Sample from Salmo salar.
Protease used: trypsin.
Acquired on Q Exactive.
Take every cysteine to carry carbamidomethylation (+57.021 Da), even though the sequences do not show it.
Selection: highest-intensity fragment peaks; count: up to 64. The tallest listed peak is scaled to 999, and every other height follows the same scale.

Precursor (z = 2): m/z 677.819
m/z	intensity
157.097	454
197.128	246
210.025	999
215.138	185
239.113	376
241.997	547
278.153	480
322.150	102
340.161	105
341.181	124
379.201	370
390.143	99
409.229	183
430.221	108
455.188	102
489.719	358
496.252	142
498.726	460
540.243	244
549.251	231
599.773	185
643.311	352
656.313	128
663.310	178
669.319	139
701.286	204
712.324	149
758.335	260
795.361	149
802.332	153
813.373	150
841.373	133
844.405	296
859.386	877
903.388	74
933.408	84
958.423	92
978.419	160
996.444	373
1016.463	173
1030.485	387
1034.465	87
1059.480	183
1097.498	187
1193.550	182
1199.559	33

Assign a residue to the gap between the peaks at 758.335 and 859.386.
They sit 101.051 apart, and that matches threonine (T) (residue mass 101.048).

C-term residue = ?
Lysine, i.e. K.

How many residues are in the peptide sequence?
The peptide is 11 residues long.

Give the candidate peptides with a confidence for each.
{"(carb)-LTTHTDTYTMK": "90%"}

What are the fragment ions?
y(2) 278.153; y(3) 379.201; y(5) 643.311; y(6) 758.335; y(7) 859.386; y(8) 996.444; y(8) 2+ 498.726; y(9) 1097.498; y(9) 2+ 549.251; y(10) 2+ 599.773; b(1) 157.097; b(4) 496.252; b(6) 712.324; b(7) 813.373; y(7)-H2O 841.373; y(8)-H2O 2+ 489.719; y(9)-H2O 2+ 540.243; b(3)-H2O 341.181; b(7)-H2O 795.361; b(8)-H2O 958.423; b(9)-H2O 1059.480; TH internal 239.113; TTH-H2O internal 322.150; TTH internal 340.161; THTD internal 455.188

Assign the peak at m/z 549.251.
Identity of m/z 549.251: y(9) 2+ - the last 9 residues (THTDTYTMK), charge 2+.

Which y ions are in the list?
y2, y3, y5, y6, y7, y8, y9 and y10.

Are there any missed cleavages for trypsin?
No missed sites.

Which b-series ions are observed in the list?
b1, b4, b6 and b7.